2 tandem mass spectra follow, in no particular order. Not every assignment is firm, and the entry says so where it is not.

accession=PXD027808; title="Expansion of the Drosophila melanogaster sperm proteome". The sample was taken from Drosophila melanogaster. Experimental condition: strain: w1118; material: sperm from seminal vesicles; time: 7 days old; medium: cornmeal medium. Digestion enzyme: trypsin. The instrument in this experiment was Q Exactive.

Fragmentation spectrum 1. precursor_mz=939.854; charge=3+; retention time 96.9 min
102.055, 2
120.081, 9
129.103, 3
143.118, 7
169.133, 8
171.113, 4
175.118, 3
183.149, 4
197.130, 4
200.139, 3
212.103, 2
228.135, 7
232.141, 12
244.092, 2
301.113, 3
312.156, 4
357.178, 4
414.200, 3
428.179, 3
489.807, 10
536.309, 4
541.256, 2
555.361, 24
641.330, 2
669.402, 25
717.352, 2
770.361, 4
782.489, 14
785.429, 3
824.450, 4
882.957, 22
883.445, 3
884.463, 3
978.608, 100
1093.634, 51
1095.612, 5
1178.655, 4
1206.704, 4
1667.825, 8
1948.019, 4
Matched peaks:
- 102.055: E immonium
- 143.118: a(2)
- 169.133: internal PV-28
- 171.113: b(2)
- 175.118: y(1)
- 197.130: internal PV
- 200.139: internal NI-28
- 212.103: internal NP
- 228.135: internal NI
- 232.141: y(2)
- 244.092: internal EN
- 301.113: internal GEN
- 312.156: internal DPV
- 357.178: internal IEN
- 414.200: internal ENIG
- 489.807: y(9)^2
- 555.361: y(5)
- 669.402: y(6)
- 782.489: y(7)
- 824.450: b(9)-18
- 978.608: y(9)
- 1093.634: y(10)
- 1206.704: y(11)
Peptide: AVSN(deam)GSVLLIENIGENIDPVLNPLLGR
P(correct): 45%
Competing matches: AVSNGSVLLIENIGENIDPVLNPLLGR with an M+1 precursor (prob. 35%); AVSNGSVLLIEN(deam)IGENIDPVLNPLLGR (prob. 5%)

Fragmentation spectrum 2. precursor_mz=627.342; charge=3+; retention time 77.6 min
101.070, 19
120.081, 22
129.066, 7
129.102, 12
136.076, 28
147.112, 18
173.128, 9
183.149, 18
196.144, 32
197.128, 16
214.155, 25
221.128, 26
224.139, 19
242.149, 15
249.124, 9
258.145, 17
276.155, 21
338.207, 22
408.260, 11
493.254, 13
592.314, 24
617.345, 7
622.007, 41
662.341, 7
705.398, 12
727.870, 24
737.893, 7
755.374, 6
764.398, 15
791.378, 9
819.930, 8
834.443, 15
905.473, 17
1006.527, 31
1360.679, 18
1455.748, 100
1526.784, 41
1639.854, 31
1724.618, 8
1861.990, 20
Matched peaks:
- 101.070: a(1)
- 129.102: y(1)-18
- 136.076: Y immonium
- 147.112: y(1)
- 214.155: a(2)
- 224.139: b(2)-18
- 242.149: b(2)
- 258.145: y(2)-18
- 276.155: y(2)
- 338.207: b(3)-17
- 408.260: b(4)-18
- 727.870: y(12)^2
- 819.930: y(14)^2
- 1360.679: b(12)-18
Peptide: QLIAPIQSYQVDLIEK, carrying a sodium ion in place of a proton (+21.982 Da) at an undetermined site
P(correct): 40%
Competing matches: none